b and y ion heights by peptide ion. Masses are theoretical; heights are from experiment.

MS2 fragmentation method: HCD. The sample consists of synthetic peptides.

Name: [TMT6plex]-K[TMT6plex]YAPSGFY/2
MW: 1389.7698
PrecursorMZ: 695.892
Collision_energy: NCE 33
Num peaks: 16
182.081 9 y1
329.150 9 y2
386.171 2 y3
459.794 9 b4²⁺
473.203 1 y4
503.310 33 b5²⁺
531.821 79 b6²⁺
570.256 29 y5
587.428 14 b1
605.355 100 b7²⁺
641.293 6 y6
750.491 13 b2
821.529 33 b3
1005.613 3 b5
1062.635 7 b6
1209.703 2 b7

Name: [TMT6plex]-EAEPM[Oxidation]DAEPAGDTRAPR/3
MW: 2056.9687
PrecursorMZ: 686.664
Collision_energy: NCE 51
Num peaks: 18
175.119 20 y1
250.159 5 y4²⁺
272.172 15 y2
300.682 46 y5²⁺
343.209 19 y3
359.213 49 b1
386.707 2 y7²⁺
422.225 2 y8²⁺
430.250 49 b2
470.752 18 y9²⁺
499.310 1 y4
535.273 1 y10²⁺
559.292 100 b3
570.791 5 y11²⁺
600.358 8 y5
656.345 5 b4
772.406 1 y7
940.496 2 y9

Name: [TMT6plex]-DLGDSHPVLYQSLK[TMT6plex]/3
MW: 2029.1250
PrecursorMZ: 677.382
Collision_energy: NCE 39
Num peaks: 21
345.197 16 b1
376.276 57 y1
427.714 87 b6²⁺
458.281 9 b2
476.240 25 b7²⁺
489.360 29 y2
515.303 8 b3
525.775 49 b8²⁺
576.392 68 y3
582.317 19 b9²⁺
588.863 3 y8²⁺
630.330 96 b4
663.848 3 b10²⁺
704.450 42 y4
717.362 100 b5
727.878 2 b11²⁺
854.421 48 b6
867.514 54 y5
980.598 33 y6
1079.666 7 y7
1176.719 12 y8

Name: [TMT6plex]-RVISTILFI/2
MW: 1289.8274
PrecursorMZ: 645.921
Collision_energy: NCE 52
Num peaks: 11
132.102 22 y1
279.170 32 y2
343.232 43 b4²⁺
386.271 100 b1
393.755 45 b5²⁺
450.297 13 b6²⁺
485.340 21 b2
598.424 17 b3
685.456 32 b4
786.503 56 b5
899.588 11 b6

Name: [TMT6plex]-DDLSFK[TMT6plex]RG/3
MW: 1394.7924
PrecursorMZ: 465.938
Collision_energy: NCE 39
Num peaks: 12
232.140 6 y2
295.203 3 y3²⁺
345.197 29 b1
368.737 5 y4²⁺
412.253 7 y5²⁺
460.224 100 b2
468.795 84 y6²⁺
526.309 24 y7²⁺
573.308 16 b3
582.837 11 b6²⁺
660.340 14 b4
823.499 2 y5

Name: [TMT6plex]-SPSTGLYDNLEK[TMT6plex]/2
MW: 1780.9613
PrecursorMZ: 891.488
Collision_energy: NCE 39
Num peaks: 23
317.202 100 b1
376.276 78 y1
414.255 2 b2
501.287 17 b3
505.318 40 y2
602.335 13 b4
618.402 23 y3
641.348 2 y9²⁺
659.356 27 b5
732.445 64 y4
772.440 27 b6
847.472 26 y5
935.504 9 b7
1010.536 26 y6
1050.531 34 b8
1123.620 6 y7
1164.573 21 b9
1180.641 14 y8
1277.657 6 b10
1281.689 7 y9
1368.721 5 y10
1406.700 8 b11
1465.774 23 y11

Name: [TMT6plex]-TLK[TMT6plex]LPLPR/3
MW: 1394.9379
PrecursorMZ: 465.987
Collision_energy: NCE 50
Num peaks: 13
175.119 42 y1
193.132 2 y3²⁺
272.172 31 y2
298.200 1 y5²⁺
331.218 39 b1
385.256 5 y3
401.284 100 b3²⁺
444.302 25 b2
457.826 18 b4²⁺
482.309 26 y4
506.352 1 b5²⁺
595.393 7 y5
801.560 2 b3

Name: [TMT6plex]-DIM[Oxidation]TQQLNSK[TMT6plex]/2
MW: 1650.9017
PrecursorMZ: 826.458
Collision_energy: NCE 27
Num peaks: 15
345.197 98 b1
376.276 41 y1
458.281 64 b2
463.308 100 y2
577.351 54 y3
605.317 32 b3
690.435 43 y4
706.364 25 b4
834.423 26 b5
946.552 29 y6
962.481 27 b6
1047.600 34 y7
1075.566 21 b7
1194.635 20 y8
1307.719 12 y9

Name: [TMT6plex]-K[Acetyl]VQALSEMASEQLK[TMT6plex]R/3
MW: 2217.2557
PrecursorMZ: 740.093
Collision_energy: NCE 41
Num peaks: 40
175.119 41 y1
200.642 1 b1²⁺
250.176 2 b2²⁺
266.692 2 y2²⁺
314.205 23 b3²⁺
323.234 3 y3²⁺
349.724 22 b4²⁺
387.263 17 y4²⁺
400.276 100 b1
406.266 5 b5²⁺
449.782 7 b6²⁺
495.301 3 y6²⁺
499.344 41 b2
514.303 1 b7²⁺
530.819 3 y7²⁺
532.377 4 y2
596.339 9 y8²⁺
627.403 48 b3
645.461 4 y3
660.861 2 y9²⁺
698.440 42 b4
704.377 4 y10²⁺
760.919 4 y11²⁺
773.519 8 y4
796.437 3 y12²⁺
811.524 17 b5
860.467 5 y13²⁺
898.556 8 b6
902.562 2 y5
910.001 3 y14²⁺
989.594 9 y6
1022.579 3 b14²⁺
1027.599 11 b7
1060.631 8 y7
1158.639 2 b8
1191.672 6 y8
1320.714 4 y9
1407.746 9 y10
1520.830 4 y11
1591.868 2 y12